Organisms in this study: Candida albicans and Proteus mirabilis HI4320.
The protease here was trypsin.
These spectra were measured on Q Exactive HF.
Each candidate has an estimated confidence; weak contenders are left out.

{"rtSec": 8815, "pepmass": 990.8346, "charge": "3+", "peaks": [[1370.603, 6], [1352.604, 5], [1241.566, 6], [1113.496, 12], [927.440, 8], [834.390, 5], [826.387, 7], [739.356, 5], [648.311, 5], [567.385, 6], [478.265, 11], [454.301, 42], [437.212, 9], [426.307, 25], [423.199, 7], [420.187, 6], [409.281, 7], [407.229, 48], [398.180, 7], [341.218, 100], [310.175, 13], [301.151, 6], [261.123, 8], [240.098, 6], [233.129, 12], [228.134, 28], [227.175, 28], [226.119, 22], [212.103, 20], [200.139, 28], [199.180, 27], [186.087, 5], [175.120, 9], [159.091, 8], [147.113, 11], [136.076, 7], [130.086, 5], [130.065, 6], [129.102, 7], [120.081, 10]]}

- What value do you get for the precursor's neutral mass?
  2969.482 Da, found by subtracting 1.00728 from the m/z and multiplying the difference by 3.

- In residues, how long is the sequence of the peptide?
  Residues: 27.

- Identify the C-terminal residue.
  Lysine, symbol K.

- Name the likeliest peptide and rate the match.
  LINIIPQPNPNWTVEQGETSSSSAPYK 0.99

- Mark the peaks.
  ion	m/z
y1-H2O	129.102
y1-NH3	130.086
immonium Y	136.076
y1	147.113
immonium W	159.091
internal QG	186.087
a2	199.180
internal IN-CO	200.139
internal PN	212.103
internal PQ	226.119
b2	227.175
internal IN	228.134
internal PY-CO	233.129
internal PY	261.123
y2	310.175
b3	341.218
internal PNW	398.180
y3	407.229
internal PNPN	423.199
a4	426.307
internal PQPN	437.212
b4	454.301
y4	478.265
b5	567.385
internal PQPNPN	648.311
y7	739.356
y8	826.387
y9	927.440
y11	1113.496
y12	1241.566
y13-H2O	1352.604
y13	1370.603